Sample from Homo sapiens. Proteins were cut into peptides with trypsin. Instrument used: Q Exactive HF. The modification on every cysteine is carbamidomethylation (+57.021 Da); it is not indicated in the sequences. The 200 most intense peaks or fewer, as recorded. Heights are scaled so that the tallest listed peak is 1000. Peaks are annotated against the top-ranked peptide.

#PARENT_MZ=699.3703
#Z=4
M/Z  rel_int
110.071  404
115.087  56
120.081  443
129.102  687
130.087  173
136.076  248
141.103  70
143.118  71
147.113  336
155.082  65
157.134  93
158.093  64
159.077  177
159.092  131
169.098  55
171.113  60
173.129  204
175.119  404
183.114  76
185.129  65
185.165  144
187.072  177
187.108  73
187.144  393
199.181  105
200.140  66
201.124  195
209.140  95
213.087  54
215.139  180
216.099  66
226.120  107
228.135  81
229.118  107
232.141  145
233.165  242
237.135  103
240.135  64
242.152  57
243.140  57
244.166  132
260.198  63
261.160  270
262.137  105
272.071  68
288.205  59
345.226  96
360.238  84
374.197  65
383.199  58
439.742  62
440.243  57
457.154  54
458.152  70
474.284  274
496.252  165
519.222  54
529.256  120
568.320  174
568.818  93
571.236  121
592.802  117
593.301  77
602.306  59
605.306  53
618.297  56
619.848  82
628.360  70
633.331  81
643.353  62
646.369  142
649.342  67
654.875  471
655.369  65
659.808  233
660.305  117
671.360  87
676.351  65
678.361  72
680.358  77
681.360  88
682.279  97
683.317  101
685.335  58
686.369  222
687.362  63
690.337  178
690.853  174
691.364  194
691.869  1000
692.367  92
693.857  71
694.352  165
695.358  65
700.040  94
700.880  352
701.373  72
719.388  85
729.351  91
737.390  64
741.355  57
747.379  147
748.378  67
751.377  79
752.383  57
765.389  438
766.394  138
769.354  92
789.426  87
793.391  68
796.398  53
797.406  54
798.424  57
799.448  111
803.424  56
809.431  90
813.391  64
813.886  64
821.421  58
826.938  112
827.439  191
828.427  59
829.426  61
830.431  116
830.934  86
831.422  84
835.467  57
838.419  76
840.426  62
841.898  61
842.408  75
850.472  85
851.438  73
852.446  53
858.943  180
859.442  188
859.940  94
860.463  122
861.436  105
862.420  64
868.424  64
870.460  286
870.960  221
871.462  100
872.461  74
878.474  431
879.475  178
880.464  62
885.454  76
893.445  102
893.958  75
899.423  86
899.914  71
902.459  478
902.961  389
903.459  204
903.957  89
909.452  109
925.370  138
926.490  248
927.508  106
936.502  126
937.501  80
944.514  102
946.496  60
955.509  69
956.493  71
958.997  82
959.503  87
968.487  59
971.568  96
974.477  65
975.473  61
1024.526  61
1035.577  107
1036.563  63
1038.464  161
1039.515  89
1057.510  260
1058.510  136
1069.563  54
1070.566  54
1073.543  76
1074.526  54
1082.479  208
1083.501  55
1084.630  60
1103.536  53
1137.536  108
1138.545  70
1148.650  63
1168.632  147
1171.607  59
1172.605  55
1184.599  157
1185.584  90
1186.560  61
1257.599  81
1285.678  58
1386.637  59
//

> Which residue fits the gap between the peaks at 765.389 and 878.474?
They sit 113.085 apart, and that matches leucine or isoleucine (L/I) (residue mass 113.084).

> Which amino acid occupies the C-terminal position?
The residue is lysine (K).

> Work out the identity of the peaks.
110.07  imm(H)
120.08  imm(F)
129.10  y_1-H2O
130.09  y_1-NH3
147.11  y_1
173.13  a_2
183.11  b_2-H2O
201.12  b_2
216.10  internal GGT
244.17  a_3
374.20  b_8-H2O^2
383.20  b_8^2
439.74  b_9^2
440.24  b_9^2+i
496.25  b_5
633.33  y_5
643.35  y_10^2
649.34  y_24^4
694.35  b_7
695.36  b_7+i
737.39  a_8
747.38  b_8-H2O
748.38  b_8-H2O+i
765.39  b_8
766.39  b_8+i
789.43  y_6
821.42  y_14-H2O^2
826.94  y_15-CH4SO^2
827.44  y_15-CH4SO^2+i
830.43  y_14^2
830.93  y_14^2+i
858.94  y_15^2
859.44  y_15^2+i
859.94  y_15^2+2i
860.46  b_9-H2O
870.46  y_16-CH4SO^2
870.96  y_16-CH4SO^2+i
871.46  y_16-CH4SO^2+2i
878.47  b_9
879.48  b_9+i
893.45  y_16-H2O^2
902.46  y_16^2
902.96  y_16^2+i
903.46  y_16^2+2i
903.96  y_16^2+3i
936.50  y_7
937.50  y_7+i
959.00  y_17^2
959.50  y_17^2+i
971.57  y_8-CH4SO
1035.58  y_8
1148.65  y_9

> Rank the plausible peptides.
TVAHSPTALISGGTDTHLVFRPLM[+15.9949]EK (near certain, 99%)